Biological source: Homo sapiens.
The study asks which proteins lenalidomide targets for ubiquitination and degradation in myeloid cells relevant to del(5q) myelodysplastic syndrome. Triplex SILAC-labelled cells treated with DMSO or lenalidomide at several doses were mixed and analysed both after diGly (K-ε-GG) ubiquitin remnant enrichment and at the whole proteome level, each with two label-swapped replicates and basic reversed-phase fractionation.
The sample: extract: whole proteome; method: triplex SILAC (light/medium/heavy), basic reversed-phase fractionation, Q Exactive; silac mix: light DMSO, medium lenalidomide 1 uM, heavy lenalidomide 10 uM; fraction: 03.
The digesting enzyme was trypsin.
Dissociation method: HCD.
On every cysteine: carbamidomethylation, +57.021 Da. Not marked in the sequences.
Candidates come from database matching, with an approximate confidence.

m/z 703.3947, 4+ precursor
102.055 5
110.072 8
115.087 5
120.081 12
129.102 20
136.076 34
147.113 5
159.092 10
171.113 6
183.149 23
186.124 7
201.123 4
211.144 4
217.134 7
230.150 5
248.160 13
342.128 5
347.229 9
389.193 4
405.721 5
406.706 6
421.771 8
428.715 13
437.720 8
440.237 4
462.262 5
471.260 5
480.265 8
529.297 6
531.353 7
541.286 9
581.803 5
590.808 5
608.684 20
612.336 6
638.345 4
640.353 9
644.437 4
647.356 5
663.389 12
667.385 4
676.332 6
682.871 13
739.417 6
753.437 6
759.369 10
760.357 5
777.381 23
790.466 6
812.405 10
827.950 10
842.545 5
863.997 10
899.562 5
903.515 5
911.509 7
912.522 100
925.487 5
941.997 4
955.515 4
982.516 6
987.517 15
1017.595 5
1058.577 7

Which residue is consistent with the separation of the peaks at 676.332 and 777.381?
The gap comes to 101.049. The residue that fits is threonine (T), residue mass 101.048.

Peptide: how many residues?
Residue count: 26.

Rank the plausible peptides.
1. GKETLM[Oxidation]TPIPFARPQDLGPTIAIVTK	99%

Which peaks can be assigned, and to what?
102.055: imm. E | 120.081: imm. F | 129.102: y1-H2O | 147.113: y1 | 171.113: internal LG | 183.149: internal PI-CO | 186.124: b2 | 201.123: internal VT | 211.144: internal PI | 230.150: y2-H2O | 248.160: y2 | 347.229: y3 | 389.193: b7++ | 421.771: y8++ | 428.715: b8-H2O++ | 437.720: b8++ | 529.297: b5 | 531.353: y5 | 608.684: y17+++ | 612.336: b6-CH4SO | 644.437: y6 | 676.332: b6 | 759.369: b7-H2O | 760.357: b7-NH3 | 777.381: b7 | 790.466: y15++ | 863.997: y16++ | 899.562: y9 | 903.515: y17-H2O++ | 912.522: y17++ | 987.517: b9 | 1017.595: y19++

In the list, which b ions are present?
b2, b5, b6, b7, b8 and b9.

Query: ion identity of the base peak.
m/z 912.522 is identified as y17++, representing the last 17 residues (PFARPQDLGPTIAIVTK), charge 2+.

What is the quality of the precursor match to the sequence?
The error is +3.0 ppm, given a calculated m/z of 703.3926.

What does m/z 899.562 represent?
The peak at m/z 899.562 belongs to y9, i.e. the last 9 residues (GPTIAIVTK), charge 1+.